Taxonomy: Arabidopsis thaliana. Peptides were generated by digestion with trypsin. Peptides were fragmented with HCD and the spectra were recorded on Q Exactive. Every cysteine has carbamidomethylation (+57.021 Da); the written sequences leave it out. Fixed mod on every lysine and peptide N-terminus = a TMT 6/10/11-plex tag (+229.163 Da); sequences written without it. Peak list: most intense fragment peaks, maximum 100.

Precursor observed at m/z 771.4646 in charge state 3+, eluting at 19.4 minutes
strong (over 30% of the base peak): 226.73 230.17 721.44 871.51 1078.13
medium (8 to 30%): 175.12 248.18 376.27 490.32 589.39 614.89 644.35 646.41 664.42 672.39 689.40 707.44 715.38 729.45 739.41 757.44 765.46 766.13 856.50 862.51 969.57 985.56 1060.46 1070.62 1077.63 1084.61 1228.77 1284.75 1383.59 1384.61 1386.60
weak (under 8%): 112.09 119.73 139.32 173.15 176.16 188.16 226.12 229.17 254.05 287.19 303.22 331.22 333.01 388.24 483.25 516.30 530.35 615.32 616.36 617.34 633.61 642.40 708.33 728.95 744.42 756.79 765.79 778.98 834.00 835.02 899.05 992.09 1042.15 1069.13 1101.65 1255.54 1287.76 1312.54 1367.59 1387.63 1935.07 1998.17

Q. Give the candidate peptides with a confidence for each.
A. TGQQLVEVKPQGVNK
Estimated confidence: confident, 99%

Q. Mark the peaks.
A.
internal PQ: 226.12
cleaved tag: 230.17
a1: 303.22
b1: 331.22
y1: 376.27
b2: 388.24
y2: 490.32
b3: 516.30
y3: 589.39
y7++: 614.89
a4: 616.36
b4: 644.35
y4: 646.41
y8++: 664.42
b9++: 721.44
y9++: 728.95
a5: 729.45
b5: 757.44
parent-H2O+++: 765.46
parent-NH3+++: 765.79
b11++: 834.00
y11++: 835.02
b6: 856.50
b12++: 862.51
y6: 871.51
y12++: 899.05
b7: 985.56
b8: 1084.61
y7: 1228.77

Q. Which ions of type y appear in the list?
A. y1, y2, y3, y4, y6, y7, y8, y9, y11 and y12.

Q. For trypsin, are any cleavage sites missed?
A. Zero missed sites.

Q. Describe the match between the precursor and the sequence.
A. The expected m/z is 771.4683, making the error -4.9 ppm.